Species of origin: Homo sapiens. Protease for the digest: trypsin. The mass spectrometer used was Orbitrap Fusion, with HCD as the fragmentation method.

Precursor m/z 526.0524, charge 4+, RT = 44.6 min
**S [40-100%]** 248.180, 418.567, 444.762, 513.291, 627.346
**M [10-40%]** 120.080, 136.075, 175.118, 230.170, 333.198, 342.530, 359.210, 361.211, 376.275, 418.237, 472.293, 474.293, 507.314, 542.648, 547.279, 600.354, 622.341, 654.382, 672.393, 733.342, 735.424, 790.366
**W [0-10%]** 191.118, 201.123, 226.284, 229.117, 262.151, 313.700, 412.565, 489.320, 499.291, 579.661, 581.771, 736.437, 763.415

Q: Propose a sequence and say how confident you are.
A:
1. [TMT6plex]-EGK[TMT6plex]DHLDLLDMK[TMT6plex] (0.99)

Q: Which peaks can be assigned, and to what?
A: {"418.57": "b(7) 3+", "444.76": "b(4) 2+", "513.29": "b(5) 2+", "627.35": "b(7) 2+", "622.34": "y(3)", "507.31": "y(2)", "230.17": "cleaved tag", "376.28": "y(1)", "359.21": "b(1)", "342.53": "b(5) 3+", "735.42": "y(4)", "229.12": "internal-LD", "201.12": "internal-LD-CO"}

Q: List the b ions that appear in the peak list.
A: b1, b4, b5 and b7.

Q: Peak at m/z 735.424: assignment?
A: m/z 735.424 is y(4): the last 4 residues (LDMK), charge 1+.

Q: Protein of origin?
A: Reticulon-3 (RTN3, O95197), residues 117 to 128.

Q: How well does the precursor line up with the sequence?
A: The computed m/z is 526.0537; the error is therefore -2.5 ppm.